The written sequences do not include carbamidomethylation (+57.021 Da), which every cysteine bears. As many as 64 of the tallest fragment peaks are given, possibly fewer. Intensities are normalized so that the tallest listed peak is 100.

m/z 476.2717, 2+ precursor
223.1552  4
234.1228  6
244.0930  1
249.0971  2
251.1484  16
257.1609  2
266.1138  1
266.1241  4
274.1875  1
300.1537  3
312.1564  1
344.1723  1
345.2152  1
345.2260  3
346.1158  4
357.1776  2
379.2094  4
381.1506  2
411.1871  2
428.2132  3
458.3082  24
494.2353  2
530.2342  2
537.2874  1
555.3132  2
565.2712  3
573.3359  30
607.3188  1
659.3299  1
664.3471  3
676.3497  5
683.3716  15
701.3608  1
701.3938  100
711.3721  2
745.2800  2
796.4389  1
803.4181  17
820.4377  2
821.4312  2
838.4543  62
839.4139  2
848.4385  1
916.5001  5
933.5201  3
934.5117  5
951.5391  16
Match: LHGDAIGLR [65%]
Measured neutral mass: 950.529 Da
Peaks accounted for: a2 (223.1552) | int. GDA (244.0930) | b2 (251.1484) | int. DAI (300.1537) | y3 (345.2260) | int. GDAI (357.1776) | int. HGDA (381.1506) | y4 (458.3082) | b5 (494.2353) | b6 (607.3188) | b7 (664.3471) | y7 (701.3938) | y8-18 (820.4377) | y8-17 (821.4312) | y8 (838.4543) | prec (951.5391)

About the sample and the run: Sample origin: Caulobacter vibrioides NA1000. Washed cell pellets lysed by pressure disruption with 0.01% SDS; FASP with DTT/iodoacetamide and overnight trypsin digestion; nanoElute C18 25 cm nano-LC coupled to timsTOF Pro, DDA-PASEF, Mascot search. Digestion was done with trypsin. The experiment used timsTOF Pro as its mass spectrometer.